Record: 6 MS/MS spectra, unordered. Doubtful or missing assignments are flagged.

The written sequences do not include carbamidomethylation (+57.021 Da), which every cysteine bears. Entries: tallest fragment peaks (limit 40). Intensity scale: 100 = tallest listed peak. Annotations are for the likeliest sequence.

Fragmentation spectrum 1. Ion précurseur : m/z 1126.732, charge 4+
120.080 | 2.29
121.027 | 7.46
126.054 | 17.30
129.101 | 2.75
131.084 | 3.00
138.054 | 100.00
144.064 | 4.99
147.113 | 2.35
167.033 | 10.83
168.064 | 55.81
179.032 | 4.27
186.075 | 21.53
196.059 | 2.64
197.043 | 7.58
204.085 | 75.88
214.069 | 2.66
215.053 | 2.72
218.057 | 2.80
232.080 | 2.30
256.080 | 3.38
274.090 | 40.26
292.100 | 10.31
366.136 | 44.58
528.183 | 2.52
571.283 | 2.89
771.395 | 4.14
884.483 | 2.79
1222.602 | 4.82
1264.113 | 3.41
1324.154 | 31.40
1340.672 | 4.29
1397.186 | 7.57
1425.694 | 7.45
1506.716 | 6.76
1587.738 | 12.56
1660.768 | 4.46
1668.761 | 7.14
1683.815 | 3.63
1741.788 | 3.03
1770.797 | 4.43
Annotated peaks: none
Candidate peptides: not identified
Measured neutral mass: 4502.899 Da

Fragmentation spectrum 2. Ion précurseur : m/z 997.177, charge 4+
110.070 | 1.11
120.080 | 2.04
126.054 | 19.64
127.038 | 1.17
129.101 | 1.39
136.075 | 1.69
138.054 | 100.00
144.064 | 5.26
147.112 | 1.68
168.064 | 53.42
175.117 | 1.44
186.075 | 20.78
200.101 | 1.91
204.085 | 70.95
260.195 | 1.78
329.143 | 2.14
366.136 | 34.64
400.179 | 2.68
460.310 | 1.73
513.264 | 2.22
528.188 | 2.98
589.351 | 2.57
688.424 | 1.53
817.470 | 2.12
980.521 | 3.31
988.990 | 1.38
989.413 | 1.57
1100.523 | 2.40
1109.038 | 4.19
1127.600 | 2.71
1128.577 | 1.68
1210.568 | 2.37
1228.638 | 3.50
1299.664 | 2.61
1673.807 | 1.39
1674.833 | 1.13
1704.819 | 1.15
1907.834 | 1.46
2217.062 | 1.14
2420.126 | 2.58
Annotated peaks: [(147.112, "y(1)"), (260.195, "y(2)"), (460.310, "y(4)"), (589.351, "y(5)"), (688.424, "y(6)"), (817.470, "y(7)"), (980.521, "y(8)"), (1127.600, "y(9)"), (1228.638, "y(10)"), (1299.664, "y(11)"), (1704.819, "y(15)"), (200.101, "b(2)"), (329.143, "b(3)"), (400.179, "b(4)"), (513.264, "b(5)"), (129.101, "y(1)-18"), (138.054, "ox HexNAc fragment"), (144.064, "ox HexNAc fragment"), (168.064, "ox HexNAc-2H2O"), (186.075, "ox HexNAc-H2O"), (204.085, "ox HexNAc"), (366.136, "ox HexHexNAc"), (528.188, "ox Hex2HexNAc"), (1109.038, "Y0(2+)"), (1210.568, "Y1(2+)"), (2217.062, "Y0"), (2420.126, "Y1"), (120.080, "F immonium"), (136.075, "Y immonium")]
Candidate peptides: {"AQEALSM(+15.99)GNATFYEVESILK plus an N-glycan near 1769 Da; its composition is open": "good"}
Measured neutral mass: 3984.679 Da

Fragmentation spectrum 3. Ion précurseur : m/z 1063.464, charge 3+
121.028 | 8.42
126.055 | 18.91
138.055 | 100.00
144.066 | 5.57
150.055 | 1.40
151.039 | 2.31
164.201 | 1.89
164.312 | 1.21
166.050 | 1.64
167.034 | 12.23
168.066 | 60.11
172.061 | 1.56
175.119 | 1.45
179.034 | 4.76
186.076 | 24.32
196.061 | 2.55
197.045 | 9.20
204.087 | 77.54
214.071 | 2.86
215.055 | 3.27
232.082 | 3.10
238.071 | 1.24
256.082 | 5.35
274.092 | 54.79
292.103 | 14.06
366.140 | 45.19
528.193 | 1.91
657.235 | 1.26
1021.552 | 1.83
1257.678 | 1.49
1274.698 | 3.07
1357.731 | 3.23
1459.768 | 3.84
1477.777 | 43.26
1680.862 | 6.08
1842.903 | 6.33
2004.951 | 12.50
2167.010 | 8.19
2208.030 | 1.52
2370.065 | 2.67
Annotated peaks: none
Candidate peptides: unidentified
Measured neutral mass: 3187.370 Da

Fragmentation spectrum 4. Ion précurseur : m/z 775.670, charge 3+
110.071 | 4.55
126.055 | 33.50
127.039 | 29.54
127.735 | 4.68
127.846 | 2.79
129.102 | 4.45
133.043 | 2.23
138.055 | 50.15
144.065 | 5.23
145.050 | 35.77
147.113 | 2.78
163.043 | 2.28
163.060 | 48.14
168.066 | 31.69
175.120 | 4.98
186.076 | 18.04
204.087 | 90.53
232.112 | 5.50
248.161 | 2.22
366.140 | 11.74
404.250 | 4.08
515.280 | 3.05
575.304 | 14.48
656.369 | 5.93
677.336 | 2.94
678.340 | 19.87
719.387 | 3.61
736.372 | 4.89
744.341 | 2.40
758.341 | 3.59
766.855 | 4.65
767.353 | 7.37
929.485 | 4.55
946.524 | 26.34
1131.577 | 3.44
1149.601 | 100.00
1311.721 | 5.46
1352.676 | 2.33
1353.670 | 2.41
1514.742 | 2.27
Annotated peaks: [(147.113, "y(1)"), (248.161, "y(2)"), (404.250, "y(4)"), (719.387, "y(7)"), (129.102, "y(1)-18"), (138.055, "ox HexNAc fragment"), (144.065, "ox HexNAc fragment"), (168.066, "ox HexNAc-2H2O"), (186.076, "ox HexNAc-H2O"), (204.087, "ox HexNAc"), (366.140, "ox HexHexNAc"), (575.304, "Y1(2+)"), (946.524, "Y0"), (1149.601, "Y1"), (1352.676, "Y2"), (1514.742, "Y3"), (1353.670, "Y2+i")]
Candidate peptides: {"LN(+1378.48)DTVGVTK": "good"}
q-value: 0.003 | Taxon: Homo sapiens | Measured neutral mass: 2323.988 Da

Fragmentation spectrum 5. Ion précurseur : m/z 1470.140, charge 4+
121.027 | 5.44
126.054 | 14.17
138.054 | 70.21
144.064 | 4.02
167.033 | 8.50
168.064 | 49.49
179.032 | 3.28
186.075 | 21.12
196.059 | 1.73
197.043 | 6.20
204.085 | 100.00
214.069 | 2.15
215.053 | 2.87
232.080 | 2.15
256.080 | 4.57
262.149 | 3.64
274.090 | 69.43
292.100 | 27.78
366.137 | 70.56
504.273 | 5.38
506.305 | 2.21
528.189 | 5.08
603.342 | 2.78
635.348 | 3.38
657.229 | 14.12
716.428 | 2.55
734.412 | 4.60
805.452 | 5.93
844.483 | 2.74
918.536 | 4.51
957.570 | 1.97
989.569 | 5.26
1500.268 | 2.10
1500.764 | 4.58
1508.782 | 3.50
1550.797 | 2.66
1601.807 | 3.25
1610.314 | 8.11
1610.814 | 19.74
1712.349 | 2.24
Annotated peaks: [(262.149, "y(2)"), (504.273, "y(4)"), (603.342, "y(5)"), (716.428, "y(6)"), (844.483, "y(7)"), (957.570, "y(8)"), (506.305, "b(5)"), (635.348, "b(6)"), (734.412, "b(7)"), (805.452, "b(8)"), (918.536, "b(9)"), (989.569, "b(10)"), (138.054, "ox HexNAc fragment"), (144.064, "ox HexNAc fragment"), (168.064, "ox HexNAc-2H2O"), (186.075, "ox HexNAc-H2O"), (204.085, "ox HexNAc"), (274.090, "ox NeuAc-H2O"), (292.100, "ox NeuAc"), (366.137, "ox HexHexNAc"), (528.189, "ox Hex2HexNAc"), (657.229, "ox HexHexNAcNeuAc"), (1508.782, "Y0(2+)"), (1610.314, "Y1(2+)"), (1610.814, "Y1(2+)+i")]
Candidate peptides: {"VVHAVEVALATFNAESN(+2861.00)GSYLQLVEISR": "good"}
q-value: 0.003 | Taxon: Bos taurus | Measured neutral mass: 5876.531 Da

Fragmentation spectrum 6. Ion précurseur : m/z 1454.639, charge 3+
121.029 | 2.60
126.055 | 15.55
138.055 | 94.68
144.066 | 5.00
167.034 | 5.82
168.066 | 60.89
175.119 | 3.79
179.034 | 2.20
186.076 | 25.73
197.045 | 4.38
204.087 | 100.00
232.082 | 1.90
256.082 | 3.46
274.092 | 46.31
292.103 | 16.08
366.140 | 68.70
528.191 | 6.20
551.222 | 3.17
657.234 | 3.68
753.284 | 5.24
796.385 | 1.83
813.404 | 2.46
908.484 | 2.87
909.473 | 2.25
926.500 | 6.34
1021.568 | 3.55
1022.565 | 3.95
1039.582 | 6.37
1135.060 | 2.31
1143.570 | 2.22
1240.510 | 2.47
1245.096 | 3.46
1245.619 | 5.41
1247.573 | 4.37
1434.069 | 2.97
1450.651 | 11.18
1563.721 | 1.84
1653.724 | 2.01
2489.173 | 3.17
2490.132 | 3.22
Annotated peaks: [(175.119, "y(1)"), (551.222, "y(4)"), (753.284, "y(6)"), (1247.573, "y(11)"), (813.404, "b(7)"), (926.500, "b(8)"), (1039.582, "b(9)"), (796.385, "b(7)-17"), (908.484, "b(8)-18"), (909.473, "b(8)-17"), (1021.568, "b(9)-18"), (1022.565, "b(9)-17"), (138.055, "ox HexNAc fragment"), (144.066, "ox HexNAc fragment"), (168.066, "ox HexNAc-2H2O"), (186.076, "ox HexNAc-H2O"), (204.087, "ox HexNAc"), (274.092, "ox NeuAc-H2O"), (292.103, "ox NeuAc"), (366.140, "ox HexHexNAc"), (528.191, "ox Hex2HexNAc"), (657.234, "ox HexHexNAcNeuAc"), (1143.570, "Y0(2+)"), (1245.096, "Y1(2+)")]
Candidate peptides: {"IESINQQLLPLGNISDNM(+15.99)DR, glycosylated (about 2076 Da of glycan, composition uncertain)": "good"}
Measured neutral mass: 4360.895 Da

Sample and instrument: Organism(s): Homo sapiens. The study asks how the expression level of the dominant keratin 14 R125P mutation, which causes epidermolysis bullosa simplex, reshapes the adhesome and matrisome. Integrin adhesion complexes were isolated from isogenic human keratinocyte lines expressing defined ratios of wild-type and mutant K14 and quantified by label-free spectral-count proteomics. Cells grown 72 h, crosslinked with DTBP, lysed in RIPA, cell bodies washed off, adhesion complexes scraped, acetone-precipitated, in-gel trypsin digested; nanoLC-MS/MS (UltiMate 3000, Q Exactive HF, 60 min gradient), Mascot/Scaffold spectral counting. Sample conditions: material: integrin adhesion complexes from keratinocytes; time: 72 h culture; extract: DTBP-crosslinked integrin adhesion complex isolation, in-gel trypsin digestion. Peptides were produced with trypsin as the protease. Acquisition was done on Q Exactive HF.